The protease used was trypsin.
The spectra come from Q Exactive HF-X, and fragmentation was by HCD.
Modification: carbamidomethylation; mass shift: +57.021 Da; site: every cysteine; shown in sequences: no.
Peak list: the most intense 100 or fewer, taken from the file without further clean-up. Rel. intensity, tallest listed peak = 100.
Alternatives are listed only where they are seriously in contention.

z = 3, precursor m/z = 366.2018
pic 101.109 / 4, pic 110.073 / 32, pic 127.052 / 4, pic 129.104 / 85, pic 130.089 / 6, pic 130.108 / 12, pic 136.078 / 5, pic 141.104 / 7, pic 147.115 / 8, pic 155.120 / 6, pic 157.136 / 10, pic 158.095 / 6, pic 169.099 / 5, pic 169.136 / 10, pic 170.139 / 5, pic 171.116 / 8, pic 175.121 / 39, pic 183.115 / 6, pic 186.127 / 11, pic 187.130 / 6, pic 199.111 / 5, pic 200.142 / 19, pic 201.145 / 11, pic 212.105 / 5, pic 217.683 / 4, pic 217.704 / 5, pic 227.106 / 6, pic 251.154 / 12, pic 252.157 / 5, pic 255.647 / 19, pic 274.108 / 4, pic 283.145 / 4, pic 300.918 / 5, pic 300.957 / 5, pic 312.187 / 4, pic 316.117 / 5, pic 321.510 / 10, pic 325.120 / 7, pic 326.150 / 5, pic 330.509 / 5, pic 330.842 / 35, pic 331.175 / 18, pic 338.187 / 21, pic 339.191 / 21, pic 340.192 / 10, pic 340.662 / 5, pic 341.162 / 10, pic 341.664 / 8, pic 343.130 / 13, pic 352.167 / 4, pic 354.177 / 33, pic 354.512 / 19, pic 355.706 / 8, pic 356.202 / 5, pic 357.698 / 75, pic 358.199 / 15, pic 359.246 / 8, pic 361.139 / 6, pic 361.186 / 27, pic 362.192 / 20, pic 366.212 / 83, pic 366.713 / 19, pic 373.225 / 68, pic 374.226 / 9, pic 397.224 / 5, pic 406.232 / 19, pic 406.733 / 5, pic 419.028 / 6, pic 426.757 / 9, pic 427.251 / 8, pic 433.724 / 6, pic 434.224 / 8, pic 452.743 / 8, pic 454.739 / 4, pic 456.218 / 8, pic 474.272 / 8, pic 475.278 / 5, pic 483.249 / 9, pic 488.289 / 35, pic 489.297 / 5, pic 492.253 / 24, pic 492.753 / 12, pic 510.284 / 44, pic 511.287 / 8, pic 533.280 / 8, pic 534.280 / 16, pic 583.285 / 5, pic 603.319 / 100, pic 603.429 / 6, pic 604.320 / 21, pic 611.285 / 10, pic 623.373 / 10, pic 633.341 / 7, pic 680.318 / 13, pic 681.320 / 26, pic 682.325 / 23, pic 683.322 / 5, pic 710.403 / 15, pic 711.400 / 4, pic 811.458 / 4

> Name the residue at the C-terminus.
Arginine, symbol R.

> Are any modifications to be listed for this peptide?
None.

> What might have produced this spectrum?
#1 IGDTSIHPTR	very high, 99%

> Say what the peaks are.
y3: 373.225
y4: 510.284
y1: 175.121
Imm-H: 110.073
y9²⁺: 492.253
int. SIH: 338.187
y4²⁺: 255.647
y7²⁺: 406.232
y6: 710.403
y9²⁺ M+1: 492.753
y5: 623.373
y9-H2O²⁺: 483.249
y3 M+1: 374.226
b9-H2O²⁺: 452.743
y4 M+1: 511.287
b5-H2O: 456.218
y6²⁺: 355.706
b2: 171.116
y1-NH3: 158.095
int. GDTS: 361.139
y7²⁺ M+1: 406.733
y7-H2O²⁺: 397.224
y3-NH3: 356.202
y8-H2O²⁺: 454.739
y6 M+1: 711.400
y5²⁺: 312.187
int. GDT: 274.108
y7: 811.458